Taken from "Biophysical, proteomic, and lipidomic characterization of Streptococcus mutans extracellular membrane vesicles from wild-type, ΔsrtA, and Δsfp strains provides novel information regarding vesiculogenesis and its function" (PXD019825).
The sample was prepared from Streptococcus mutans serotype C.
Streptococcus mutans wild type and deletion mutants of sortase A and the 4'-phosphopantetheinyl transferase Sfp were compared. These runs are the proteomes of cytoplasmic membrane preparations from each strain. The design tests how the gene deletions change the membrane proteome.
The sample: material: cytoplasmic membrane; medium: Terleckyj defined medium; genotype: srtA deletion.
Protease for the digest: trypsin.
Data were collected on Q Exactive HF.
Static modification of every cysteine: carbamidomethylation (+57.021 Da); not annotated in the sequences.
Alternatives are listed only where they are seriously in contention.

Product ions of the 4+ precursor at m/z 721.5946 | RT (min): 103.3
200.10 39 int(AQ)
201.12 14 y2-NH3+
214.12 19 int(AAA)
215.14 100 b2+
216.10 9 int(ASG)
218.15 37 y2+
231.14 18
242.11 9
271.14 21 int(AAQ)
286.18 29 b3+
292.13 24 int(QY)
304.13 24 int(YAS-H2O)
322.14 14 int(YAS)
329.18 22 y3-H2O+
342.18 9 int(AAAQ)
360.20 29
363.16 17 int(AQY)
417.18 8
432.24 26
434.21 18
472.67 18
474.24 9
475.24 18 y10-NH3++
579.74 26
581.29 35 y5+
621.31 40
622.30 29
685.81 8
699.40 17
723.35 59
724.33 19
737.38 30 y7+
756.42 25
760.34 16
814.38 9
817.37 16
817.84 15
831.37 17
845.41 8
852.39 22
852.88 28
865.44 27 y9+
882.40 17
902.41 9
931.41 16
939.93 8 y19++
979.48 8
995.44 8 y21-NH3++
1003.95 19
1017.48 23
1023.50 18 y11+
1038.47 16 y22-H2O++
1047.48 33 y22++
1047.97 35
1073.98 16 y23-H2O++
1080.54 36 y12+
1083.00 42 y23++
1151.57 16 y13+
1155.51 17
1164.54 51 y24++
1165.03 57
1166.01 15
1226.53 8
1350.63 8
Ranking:
* TIAAAQYASGADVIYQAAGGTGAGVFSEAK with a potassium ion in place of a proton (+37.956 Da) (unlocalised), 0.40
Neutral mass: 2882.349 Da